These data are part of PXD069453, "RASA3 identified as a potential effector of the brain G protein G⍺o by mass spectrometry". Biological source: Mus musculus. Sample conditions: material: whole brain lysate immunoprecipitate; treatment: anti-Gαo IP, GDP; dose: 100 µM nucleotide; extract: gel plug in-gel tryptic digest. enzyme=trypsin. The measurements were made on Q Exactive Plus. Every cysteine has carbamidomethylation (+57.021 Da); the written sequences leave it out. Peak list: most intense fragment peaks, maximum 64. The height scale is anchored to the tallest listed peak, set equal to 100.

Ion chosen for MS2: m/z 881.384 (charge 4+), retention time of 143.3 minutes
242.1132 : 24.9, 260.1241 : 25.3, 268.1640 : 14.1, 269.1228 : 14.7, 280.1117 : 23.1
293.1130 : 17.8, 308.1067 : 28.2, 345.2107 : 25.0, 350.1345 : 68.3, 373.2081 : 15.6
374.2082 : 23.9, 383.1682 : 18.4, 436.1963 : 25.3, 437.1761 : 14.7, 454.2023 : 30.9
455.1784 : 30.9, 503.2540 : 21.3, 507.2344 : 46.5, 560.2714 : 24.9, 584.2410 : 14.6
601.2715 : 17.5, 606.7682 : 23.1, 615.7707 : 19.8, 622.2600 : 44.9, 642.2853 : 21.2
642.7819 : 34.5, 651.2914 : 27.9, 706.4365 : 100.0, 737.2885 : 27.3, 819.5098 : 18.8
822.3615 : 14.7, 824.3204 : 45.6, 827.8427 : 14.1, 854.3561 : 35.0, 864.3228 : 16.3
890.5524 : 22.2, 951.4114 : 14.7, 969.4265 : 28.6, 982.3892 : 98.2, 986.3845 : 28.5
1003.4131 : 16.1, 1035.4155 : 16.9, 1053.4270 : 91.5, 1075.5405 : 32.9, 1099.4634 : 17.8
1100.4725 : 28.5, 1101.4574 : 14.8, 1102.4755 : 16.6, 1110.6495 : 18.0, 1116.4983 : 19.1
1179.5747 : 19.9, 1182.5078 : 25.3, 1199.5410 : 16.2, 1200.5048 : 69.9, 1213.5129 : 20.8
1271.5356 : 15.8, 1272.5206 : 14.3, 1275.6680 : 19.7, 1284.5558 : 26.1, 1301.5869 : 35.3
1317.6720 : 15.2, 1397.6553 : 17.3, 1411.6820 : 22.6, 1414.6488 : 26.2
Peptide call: QTFTGHESDINAICFFPN[Deamidated]GNAFATGSDDATCR
Posterior probability: 45%
Runners-up: QTFTGHESDINAICFFPNGNAFATGSDDATCR selected as M+1 (35%); QTFTGHESDINAICFFPNGN[Deamidated]AFATGSDDATCR (5%)
Source protein: Guanine nucleotide-binding protein G(I)/G(S)/G(T) subunit beta-1 (Gnb1, P62874)
Residues: 220-251
Fragment matches (top candidate): int(CF-CO) (280.1117); int(CF) (308.1067); y3 (436.1963); int(CFF) (455.1784); y4 (507.2344); b11-H2O++ (606.7682); b11++ (615.7707); y5 (622.2600); b12-H2O++ (642.2853); b12-NH3++ (642.7819); b12++ (651.2914); y6 (737.2885); y7 (824.3204); y16++ (827.8427); y8-NH3 (864.3228); y9 (982.3892); b9-NH3 (986.3845); b9 (1003.4131); y10-H2O (1035.4155); y10 (1053.4270); b10-NH3 (1099.4634); y20-H2O++ (1102.4755); b10 (1116.4983); y11 (1200.5048); b11-NH3 (1213.5129); y12 (1271.5356); b12-NH3 (1284.5558); b12 (1301.5869); b13 (1414.6488)